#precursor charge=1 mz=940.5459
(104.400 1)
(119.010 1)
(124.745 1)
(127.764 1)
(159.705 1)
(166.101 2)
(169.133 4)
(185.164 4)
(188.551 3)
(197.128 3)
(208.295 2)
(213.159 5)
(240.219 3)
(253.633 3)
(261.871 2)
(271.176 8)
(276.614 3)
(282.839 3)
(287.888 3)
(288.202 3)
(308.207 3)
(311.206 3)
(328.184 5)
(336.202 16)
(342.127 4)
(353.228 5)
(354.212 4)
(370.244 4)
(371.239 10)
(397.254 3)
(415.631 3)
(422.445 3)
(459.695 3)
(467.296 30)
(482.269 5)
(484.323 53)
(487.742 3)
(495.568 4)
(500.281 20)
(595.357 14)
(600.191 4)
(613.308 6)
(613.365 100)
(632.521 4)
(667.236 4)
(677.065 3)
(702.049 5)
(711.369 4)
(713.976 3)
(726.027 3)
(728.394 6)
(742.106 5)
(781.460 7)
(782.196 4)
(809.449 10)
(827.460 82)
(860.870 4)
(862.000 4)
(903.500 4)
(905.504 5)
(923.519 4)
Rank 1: VIDEPVRL - very strong
Calculated mass: 939.5389 Da | Precursor error: -0.3 ppm | Matched intensity: 51% | Source protein: Proliferation marker protein Ki-67 (MKI67, P46013) | Location: 75-82 | Species: Homo sapiens | Measured neutral mass: 939.539 Da | Order not fixed by the main ion series: V1-I2, P5-V6
Ion assignments: 288.20 (y2+); 484.32 (y4+); 613.37 (y5+); 728.39 (y6+); 213.16 (b2+); 328.18 (b3+); 809.45 (b7+); 467.30 (y4-NH3+); 595.36 (y5-H2O+); 711.37 (y6-NH3+); 185.16 (a2+); 781.46 (a7+); 923.52 (p-NH3+); 169.13 (int. PV-CO); 197.13 (int. PV); 342.13 (int. DEP); 353.23 (int. PVR); 482.27 (int. EPVR)

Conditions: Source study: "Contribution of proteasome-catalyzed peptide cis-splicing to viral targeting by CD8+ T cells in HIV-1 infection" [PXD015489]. Species: Homo sapiens. Recorded for this sample: strain: C8166; material: T cell line cells; treatment: HIV-1 IIIB infection; extract: HLA class I-bound peptides (W6/32 immunoprecipitation). Take into account that no protease digestion was applied to these peptides. The data come from Orbitrap Fusion Lumos.